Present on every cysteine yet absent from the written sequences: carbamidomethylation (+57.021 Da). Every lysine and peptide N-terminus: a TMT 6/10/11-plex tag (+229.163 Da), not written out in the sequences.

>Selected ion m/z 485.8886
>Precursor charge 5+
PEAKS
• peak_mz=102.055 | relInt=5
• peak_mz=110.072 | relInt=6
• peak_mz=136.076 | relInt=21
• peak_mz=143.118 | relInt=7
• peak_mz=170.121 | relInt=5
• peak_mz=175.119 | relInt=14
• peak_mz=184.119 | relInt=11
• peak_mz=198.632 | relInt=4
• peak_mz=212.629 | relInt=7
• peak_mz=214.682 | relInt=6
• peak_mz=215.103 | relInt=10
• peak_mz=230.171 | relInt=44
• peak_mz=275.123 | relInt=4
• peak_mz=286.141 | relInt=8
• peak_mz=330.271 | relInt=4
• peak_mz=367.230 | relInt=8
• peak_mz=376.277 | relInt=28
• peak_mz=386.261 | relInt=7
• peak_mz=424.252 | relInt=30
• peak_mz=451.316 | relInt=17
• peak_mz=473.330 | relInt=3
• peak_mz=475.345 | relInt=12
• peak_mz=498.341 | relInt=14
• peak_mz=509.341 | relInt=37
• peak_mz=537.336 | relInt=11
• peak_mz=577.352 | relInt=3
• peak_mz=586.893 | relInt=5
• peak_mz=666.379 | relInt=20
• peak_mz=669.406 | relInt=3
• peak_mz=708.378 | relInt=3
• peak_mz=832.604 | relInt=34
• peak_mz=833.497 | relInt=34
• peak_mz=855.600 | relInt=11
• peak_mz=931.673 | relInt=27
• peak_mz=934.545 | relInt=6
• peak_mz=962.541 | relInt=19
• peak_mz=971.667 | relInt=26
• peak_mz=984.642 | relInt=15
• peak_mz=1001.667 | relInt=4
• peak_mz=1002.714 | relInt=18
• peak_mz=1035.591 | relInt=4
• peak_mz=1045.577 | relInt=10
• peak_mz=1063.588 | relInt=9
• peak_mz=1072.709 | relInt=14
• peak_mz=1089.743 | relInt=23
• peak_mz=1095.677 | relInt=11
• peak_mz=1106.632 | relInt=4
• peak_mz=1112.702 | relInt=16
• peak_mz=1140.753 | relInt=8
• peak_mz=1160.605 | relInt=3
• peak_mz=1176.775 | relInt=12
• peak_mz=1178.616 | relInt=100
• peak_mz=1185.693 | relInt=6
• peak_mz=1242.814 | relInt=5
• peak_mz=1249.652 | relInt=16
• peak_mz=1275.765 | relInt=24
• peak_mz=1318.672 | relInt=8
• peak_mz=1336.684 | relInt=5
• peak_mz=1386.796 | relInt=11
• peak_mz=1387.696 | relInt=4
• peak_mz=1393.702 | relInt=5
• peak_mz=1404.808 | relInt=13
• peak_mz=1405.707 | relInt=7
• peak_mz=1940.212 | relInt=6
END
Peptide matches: {"KMDETDASSAVKVK": "99%"}
PTMs: only the fixed ones; Monoisotopic mass: 2424.4069 Da; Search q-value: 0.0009; Observed mass: 2424.407 Da
Explained peaks: 102.06 immonium E; 230.17 whole tag; 376.28 y1; 475.35 y2; 832.60 y3; 833.50 b3; 931.67 y4; 934.55 a4; 962.54 b4; 1002.71 y5; 1035.59 a5; 1045.58 b5-H2O; 1063.59 b5; 1072.71 y6-NH3; 1089.74 y6; 1160.61 b6-H2O; 1176.78 y7; 1178.62 b6; 1249.65 b7; 1318.67 b8-H2O; 1336.68 b8; 1405.71 b9-H2O

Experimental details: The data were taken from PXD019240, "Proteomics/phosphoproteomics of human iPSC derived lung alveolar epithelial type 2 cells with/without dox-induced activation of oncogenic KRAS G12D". Biological source: Homo sapiens. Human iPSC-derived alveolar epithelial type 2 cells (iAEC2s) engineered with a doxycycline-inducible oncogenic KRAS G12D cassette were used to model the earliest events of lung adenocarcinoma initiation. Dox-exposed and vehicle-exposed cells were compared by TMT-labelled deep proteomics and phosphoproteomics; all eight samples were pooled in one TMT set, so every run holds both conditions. Recorded for this sample: strain: iPSC line with NKX2-1 GFP and SFTPC tdTomato reporters; material: iPSC-derived alveolar epithelial type 2 cells; genotype: doxycycline-inducible KRAS G12D in AAVS1; extract: whole proteome; tmt mix: doxycycline vs vehicle. The peptides come from proteins digested with trypsin. Note that the instrument was Q Exactive HF-X. Fragment peaks have been charge-reduced to 1+ wherever their charge could be determined.